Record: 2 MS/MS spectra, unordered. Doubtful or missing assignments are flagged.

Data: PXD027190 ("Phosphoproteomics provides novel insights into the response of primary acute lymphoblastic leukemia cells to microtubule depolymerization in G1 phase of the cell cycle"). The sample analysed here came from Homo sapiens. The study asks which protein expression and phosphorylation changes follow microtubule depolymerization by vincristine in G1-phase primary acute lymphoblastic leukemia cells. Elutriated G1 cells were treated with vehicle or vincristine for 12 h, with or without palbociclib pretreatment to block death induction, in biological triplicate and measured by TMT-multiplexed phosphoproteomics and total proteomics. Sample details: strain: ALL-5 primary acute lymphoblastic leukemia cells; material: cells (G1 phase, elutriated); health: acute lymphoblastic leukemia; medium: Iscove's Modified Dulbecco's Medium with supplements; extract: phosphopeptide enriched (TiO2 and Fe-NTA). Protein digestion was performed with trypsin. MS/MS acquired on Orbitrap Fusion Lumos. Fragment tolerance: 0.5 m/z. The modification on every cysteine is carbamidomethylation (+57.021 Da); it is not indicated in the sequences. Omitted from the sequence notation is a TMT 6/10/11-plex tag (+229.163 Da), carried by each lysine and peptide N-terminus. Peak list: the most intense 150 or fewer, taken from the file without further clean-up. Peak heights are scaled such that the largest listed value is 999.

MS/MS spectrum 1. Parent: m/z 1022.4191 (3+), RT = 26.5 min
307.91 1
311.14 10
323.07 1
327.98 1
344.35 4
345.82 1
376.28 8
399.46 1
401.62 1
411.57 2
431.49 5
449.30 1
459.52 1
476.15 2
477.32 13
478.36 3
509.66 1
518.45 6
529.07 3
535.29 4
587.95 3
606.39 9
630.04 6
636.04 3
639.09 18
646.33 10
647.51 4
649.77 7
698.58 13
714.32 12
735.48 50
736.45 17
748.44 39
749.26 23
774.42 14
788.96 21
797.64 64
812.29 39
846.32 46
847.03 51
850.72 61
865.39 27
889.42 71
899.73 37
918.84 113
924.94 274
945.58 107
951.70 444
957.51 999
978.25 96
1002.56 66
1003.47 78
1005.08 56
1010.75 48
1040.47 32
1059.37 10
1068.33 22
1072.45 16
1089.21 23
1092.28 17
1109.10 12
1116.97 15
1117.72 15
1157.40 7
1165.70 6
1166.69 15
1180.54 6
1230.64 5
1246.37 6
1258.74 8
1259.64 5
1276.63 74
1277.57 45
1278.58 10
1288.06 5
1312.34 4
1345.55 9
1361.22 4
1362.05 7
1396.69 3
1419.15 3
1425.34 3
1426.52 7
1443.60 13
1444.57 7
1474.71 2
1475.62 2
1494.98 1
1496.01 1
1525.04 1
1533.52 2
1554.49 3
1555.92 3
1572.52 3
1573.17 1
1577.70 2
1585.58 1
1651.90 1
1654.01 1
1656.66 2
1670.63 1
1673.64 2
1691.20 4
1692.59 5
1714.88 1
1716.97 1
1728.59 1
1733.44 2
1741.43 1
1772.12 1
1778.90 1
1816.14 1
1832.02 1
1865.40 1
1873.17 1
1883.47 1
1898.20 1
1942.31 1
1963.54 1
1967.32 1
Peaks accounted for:
735.48: y4
736.45: y4 M+1
812.29: b11²⁺
846.32: b12-H3PO4²⁺
865.39: y12²⁺
889.42: b6
899.73: y13-H3PO4²⁺
978.25: b14-H2O²⁺
1003.47: b7
1089.21: y15²⁺
1276.63: y9
1277.57: y9 M+1
Proposed sequence: NSSQQDNS[Phospho]S[Phospho]RES[Phospho]PSLEDEETK
Assignment confidence: very high
Modifications: phosphorylation on S8, phosphorylation on S9 and phosphorylation on S12; Monoisotopic mass: 3064.2354 Da; Cleavages seen: 6 of 20; From protein: Remodeling and spacing factor 1 (RSF1, Q96T23); Observed mass: 3064.235 Da; Order not shown by the fragments: N1-D6, R10-E11, P13-D17, E18-K21

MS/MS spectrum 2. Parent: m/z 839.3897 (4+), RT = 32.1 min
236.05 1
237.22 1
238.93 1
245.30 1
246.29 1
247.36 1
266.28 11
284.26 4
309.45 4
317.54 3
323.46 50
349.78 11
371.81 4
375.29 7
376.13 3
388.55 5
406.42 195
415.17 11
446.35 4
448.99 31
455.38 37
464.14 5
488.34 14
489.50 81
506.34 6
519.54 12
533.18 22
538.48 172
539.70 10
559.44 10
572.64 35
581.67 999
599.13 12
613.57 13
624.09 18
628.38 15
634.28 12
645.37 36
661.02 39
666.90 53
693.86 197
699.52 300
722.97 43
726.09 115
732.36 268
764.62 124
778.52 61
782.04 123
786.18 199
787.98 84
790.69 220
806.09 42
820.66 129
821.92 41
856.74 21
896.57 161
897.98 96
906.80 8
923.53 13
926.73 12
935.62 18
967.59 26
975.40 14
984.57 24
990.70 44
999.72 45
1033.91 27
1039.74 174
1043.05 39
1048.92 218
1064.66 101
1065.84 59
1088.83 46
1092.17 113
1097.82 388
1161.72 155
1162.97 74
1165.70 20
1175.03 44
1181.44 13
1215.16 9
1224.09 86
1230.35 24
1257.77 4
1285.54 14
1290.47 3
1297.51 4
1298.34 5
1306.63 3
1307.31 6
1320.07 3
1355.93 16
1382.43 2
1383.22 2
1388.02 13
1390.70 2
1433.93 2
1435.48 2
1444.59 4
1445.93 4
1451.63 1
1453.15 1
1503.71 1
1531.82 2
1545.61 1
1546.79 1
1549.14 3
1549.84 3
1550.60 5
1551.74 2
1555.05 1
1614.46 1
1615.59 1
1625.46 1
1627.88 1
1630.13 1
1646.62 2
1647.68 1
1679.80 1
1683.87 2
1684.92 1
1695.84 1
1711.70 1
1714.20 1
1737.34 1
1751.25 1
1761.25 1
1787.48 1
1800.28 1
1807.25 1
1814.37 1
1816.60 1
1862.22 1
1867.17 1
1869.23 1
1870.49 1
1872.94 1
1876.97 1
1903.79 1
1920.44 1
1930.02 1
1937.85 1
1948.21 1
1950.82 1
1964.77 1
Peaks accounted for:
323.46: b4²⁺
406.42: b6-H3PO4²⁺
448.99: y8²⁺
489.50: b3
533.18: y10²⁺
538.48: b8-H3PO4²⁺
581.67: y11²⁺
645.37: b4
699.52: b17-H3PO4³⁺
722.97: y14²⁺
732.36: b17³⁺
764.62: b18³⁺ or y15-H2O²⁺
778.52: b11²⁺
787.98: b20-H3PO4³⁺
820.66: b20³⁺
821.92: b12²⁺
896.57: y8
967.59: y9
1048.92: b17-H3PO4²⁺
1064.66: y10
1065.84: y10 M+1
1097.82: b17²⁺
1161.72: y11
Proposed sequence: SATRPS[Phospho]PS[Phospho]PERSS[Phospho]TGPEPPAPTPLLAER
Assignment confidence: low
Also possible: SATRPS[Phospho]PS[Phospho]PERSST[Phospho]GPEPPAPTPLLAER - very low; SATRPS[Phospho]PS[Phospho]PERS[Phospho]STGPEPPAPTPLLAER - very low
These differ only in where the modification sits.
From protein: Serine/arginine repetitive matrix protein 2 (SRRM2, Q9UQ35); Observed mass: 3353.530 Da